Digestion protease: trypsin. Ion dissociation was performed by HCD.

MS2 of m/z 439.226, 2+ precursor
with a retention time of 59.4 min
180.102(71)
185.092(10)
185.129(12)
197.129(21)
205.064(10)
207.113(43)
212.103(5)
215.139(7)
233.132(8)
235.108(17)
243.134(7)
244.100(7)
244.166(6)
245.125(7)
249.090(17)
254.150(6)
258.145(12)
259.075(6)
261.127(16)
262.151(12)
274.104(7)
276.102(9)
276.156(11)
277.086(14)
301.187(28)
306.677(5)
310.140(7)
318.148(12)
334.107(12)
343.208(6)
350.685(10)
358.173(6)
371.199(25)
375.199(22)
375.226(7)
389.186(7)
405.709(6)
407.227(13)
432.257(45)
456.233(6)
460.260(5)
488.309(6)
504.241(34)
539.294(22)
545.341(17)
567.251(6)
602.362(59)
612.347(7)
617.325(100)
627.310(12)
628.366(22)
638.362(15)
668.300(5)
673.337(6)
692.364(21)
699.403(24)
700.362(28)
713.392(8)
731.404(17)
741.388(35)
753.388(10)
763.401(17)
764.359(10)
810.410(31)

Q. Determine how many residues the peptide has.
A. Number of residues: 7.

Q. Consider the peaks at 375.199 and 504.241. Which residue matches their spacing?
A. The gap equals 129.042 and corresponds to glutamate (E), which has a residue mass of 129.043.

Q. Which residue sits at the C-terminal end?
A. Arginine (R).

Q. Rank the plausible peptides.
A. LM[+15.9949]LEAER (99%)

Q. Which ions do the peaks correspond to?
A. 617.325 [y5], 504.241 [y4], 700.362 [y6-CH4SO], 375.199 [y3], 197.129 [b2-CH4SO], 261.127 [b2], 407.227 [p-CH4SO++], 764.359 [y6], 233.132 [a2], 358.173 [y3-NH3]
Likely interfering peptide: M[+15.9949]EGLGISR/2 at m/z 439.72, with 262.151 [y2], 277.086 [b2], 334.107 [b3], 432.257 [y4], 545.341 [y5], 602.362 [y6], 731.404 [y7]